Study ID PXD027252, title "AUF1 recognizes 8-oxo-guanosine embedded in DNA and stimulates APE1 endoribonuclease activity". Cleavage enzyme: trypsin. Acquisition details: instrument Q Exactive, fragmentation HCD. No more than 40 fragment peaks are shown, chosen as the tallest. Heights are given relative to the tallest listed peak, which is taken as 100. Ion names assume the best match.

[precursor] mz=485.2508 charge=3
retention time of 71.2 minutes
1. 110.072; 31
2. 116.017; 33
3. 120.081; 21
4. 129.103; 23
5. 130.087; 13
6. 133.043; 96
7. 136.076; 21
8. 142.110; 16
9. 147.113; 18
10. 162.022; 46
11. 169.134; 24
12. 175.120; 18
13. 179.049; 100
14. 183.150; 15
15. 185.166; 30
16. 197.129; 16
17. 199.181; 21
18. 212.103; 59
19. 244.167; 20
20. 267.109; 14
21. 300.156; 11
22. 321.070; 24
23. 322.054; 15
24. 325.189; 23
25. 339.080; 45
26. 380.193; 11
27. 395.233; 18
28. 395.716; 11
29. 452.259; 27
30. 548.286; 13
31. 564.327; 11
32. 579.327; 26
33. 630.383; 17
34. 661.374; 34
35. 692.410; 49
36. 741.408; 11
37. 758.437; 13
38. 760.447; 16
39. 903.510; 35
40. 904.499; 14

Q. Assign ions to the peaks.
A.
immonium H	110.072
immonium C(cam)	133.043
y1	179.049
y2-H2O	321.070
internal LPN	325.189
y2	339.080
internal HEI	380.193
b7++	395.233
b8++	452.259
b5	579.327
b6	692.410
b8	903.510

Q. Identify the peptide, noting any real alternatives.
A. KAHEILPNLVC(+57.02)C(+57.02)
Est. probability: 0.99

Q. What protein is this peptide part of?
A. T-complex protein 1 subunit theta (CCT8, P50990), residues 138 to 149.

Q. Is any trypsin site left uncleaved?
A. 1 skipped, after K1.